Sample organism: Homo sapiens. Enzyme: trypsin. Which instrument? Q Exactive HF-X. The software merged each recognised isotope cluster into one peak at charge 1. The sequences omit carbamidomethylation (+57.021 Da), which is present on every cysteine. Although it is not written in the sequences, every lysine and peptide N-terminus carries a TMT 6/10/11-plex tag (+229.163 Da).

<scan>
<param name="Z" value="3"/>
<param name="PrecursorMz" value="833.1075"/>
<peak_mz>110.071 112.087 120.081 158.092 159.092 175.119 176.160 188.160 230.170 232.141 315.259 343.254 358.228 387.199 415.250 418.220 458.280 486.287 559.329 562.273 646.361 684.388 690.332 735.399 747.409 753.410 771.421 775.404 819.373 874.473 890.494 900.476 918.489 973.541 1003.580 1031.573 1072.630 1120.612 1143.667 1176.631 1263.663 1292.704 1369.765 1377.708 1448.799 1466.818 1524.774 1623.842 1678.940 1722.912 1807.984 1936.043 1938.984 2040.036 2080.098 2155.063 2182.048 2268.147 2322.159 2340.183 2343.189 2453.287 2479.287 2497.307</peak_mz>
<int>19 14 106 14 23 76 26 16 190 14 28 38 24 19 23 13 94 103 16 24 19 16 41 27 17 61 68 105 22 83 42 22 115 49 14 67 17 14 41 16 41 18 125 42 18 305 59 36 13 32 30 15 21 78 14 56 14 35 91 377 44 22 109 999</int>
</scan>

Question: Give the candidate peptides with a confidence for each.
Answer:
1. LDTSEVVFNSKEQGSWGR 0.99

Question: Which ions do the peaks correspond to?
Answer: 112.087 (immonium R-NH3); 120.081 (immonium F); 158.092 (y(1)-NH3); 159.092 (immonium W); 175.119 (y(1)); 230.170 (whole tag); 232.141 (y(2)); 315.259 (a(1)); 343.254 (b(1)); 418.220 (y(3)); 458.280 (b(2)); 559.329 (b(3)); 562.273 (y(5)); 646.361 (b(4)); 690.332 (y(6)); 747.409 (a(5)); 775.404 (b(5)); 819.373 (y(7)); 874.473 (b(6)); 973.541 (b(7)); 1120.612 (b(8)); 1176.631 (y(8)); 1263.663 (y(9)); 1377.708 (y(10)); 1524.774 (y(11)); 1623.842 (y(12)); 1678.940 (b(11)); 1722.912 (y(13)); 1807.984 (b(12)); 1936.043 (b(13)); 1938.984 (y(15)); 2040.036 (y(16)); 2080.098 (b(15)); 2155.063 (y(17)); 2497.307 (p)